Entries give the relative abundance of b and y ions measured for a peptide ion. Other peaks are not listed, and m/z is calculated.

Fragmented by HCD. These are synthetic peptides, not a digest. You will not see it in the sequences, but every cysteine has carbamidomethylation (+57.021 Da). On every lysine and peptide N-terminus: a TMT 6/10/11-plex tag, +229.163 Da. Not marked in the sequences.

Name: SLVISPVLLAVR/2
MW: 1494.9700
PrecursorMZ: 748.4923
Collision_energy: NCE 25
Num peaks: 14
175.119 62 y1
317.202 46 b1
345.224 9 y3
430.286 72 b2
529.355 100 b3
642.439 61 b4
729.471 47 b5
767.514 41 y7
854.546 53 y8
967.630 63 y9
1066.698 30 y10
1151.760 11 b9
1179.782 20 y11
1321.866 13 b11

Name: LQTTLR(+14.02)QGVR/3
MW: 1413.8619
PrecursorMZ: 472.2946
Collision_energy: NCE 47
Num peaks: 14
175.119 100 y1
274.187 5 y2
315.196 4 y5^2
331.209 28 y3
343.254 78 b1
459.267 33 y4
471.313 58 b2
478.808 3 b6^2
571.348 5 b8^2
572.361 24 b3
629.384 9 y5
673.408 13 b4
742.468 2 y6
786.492 4 b5

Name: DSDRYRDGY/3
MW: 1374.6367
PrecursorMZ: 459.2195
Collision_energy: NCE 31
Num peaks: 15
182.081 21 y1
239.103 9 y2
345.197 71 b1
352.182 23 b4^2
415.201 82 y6^2
432.229 16 b2
433.714 5 b5^2
472.715 4 y7^2
510.231 27 y4
511.764 7 b6^2
516.231 100 y8^2
547.256 87 b3
569.278 4 b7^2
597.789 11 b8^2
673.294 41 y5

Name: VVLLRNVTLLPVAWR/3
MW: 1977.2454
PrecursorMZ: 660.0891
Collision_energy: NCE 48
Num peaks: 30
175.119 100 y1
314.682 3 y5^2
329.239 52 b1
361.198 14 y2
405.792 15 b5^2
428.307 74 b2
432.235 16 y3
462.813 11 b6^2
512.347 8 b7^2
531.304 9 y4
541.391 77 b3
562.871 41 b8^2
619.413 47 b9^2
628.357 52 y5
654.475 26 b4
675.955 23 b10^2
741.441 14 y6
774.016 2 b12^2
775.980 2 y13^2
825.514 2 y14^2
854.525 11 y7
902.574 1 b14^2
924.619 2 b6
955.572 15 y8
1023.688 2 b7
1054.641 7 y9
1124.735 3 b8
1168.684 8 y10
1237.819 3 b9
1350.903 2 b10

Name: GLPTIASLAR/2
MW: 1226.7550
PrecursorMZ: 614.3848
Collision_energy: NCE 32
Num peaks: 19
175.119 55 y1
246.156 4 y2
287.192 35 b1
359.240 3 y3
400.276 89 b2
414.751 2 y8^2
446.272 4 y4
497.328 1 b3
517.309 6 y5
598.376 21 b4
630.393 4 y6
711.460 18 b5
731.441 4 y7
782.497 20 b6
828.494 100 y8
869.529 26 b7
941.578 10 y9
982.613 14 b8
1053.651 20 b9

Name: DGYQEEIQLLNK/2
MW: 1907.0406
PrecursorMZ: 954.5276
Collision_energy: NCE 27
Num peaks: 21
345.197 100 b1
376.276 14 y1
402.219 3 b2
490.319 18 y2
565.282 4 b3
603.403 11 y3
693.341 5 b4
716.487 8 y4
822.383 6 b5
844.545 8 y5
951.426 8 b6
957.629 6 y6
1064.510 5 b7
1086.672 3 y7
1192.568 4 b8
1215.715 2 y8
1305.652 4 b9
1343.773 1 y9
1418.736 3 b10
1532.779 1 b11
1563.858 16 y11